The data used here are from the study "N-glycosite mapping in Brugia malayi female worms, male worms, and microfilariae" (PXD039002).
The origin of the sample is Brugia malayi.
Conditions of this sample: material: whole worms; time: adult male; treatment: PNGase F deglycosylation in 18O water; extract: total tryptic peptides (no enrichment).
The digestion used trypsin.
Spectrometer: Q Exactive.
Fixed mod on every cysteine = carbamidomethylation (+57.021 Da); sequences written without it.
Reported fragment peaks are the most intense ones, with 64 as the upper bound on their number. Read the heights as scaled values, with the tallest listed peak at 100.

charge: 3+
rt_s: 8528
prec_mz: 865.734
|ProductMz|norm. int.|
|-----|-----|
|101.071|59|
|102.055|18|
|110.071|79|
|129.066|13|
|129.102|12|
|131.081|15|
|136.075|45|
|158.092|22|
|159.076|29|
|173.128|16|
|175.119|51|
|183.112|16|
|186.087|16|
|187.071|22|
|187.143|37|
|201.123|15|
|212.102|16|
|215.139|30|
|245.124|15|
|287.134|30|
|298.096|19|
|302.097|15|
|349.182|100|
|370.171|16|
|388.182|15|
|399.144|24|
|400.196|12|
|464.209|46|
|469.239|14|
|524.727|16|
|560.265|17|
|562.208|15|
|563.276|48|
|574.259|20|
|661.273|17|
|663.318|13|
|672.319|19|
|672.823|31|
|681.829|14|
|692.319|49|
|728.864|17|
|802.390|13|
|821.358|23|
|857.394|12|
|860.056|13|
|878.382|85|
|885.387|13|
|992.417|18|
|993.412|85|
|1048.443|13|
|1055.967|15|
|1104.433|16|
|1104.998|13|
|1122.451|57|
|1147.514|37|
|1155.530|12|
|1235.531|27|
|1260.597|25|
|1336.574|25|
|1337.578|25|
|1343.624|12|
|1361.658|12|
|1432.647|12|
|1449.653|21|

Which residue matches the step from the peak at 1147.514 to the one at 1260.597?
The gap equals 113.083 and corresponds to leucine or isoleucine (L/I), which has a residue mass of 113.084.

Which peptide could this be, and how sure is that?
{"TGQTVTCHYVLTLENGEEVDSSR": "99%"}

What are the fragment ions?
immonium Q at 101.071 | immonium E at 102.055 | immonium H at 110.071 | a2 at 131.081 | immonium Y at 136.075 | y1-NH3 at 158.092 | b2 at 159.076 | internal TV-CO at 173.128 | y1 at 175.119 | internal TV-H2O at 183.112 | internal GQ at 186.087 | internal GE at 187.071 | internal LT-CO at 187.143 | internal TV at 201.123 | internal LT at 215.139 | y2-NH3 at 245.124 | b3 at 287.134 | internal CH at 298.096 | y3 at 349.182 | b4-H2O at 370.171 | b4 at 388.182 | internal TCH at 399.144 | internal HYV at 400.196 | y4 at 464.209 | b5-H2O at 469.239 | b9++ at 524.727 | internal TCHY at 562.208 | y5 at 563.276 | b10++ at 574.259 | b12-H2O++ at 672.319 | b12-H2O++ M+1 at 672.823 | y6 at 692.319 | b13-H2O++ at 728.864 | b14++ at 802.390 | y7 at 821.358 | a8 at 857.394 | precursor-NH3+++ at 860.056 | y8 at 878.382 | b8 at 885.387 | y9 at 992.417 | b9 at 1048.443 | y10-NH3 at 1104.433 | b10 at 1147.514 | b11 at 1260.597 | b12-H2O at 1343.624 | b12 at 1361.658

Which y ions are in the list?
y1, y3, y4, y5, y6, y7, y8 and y9.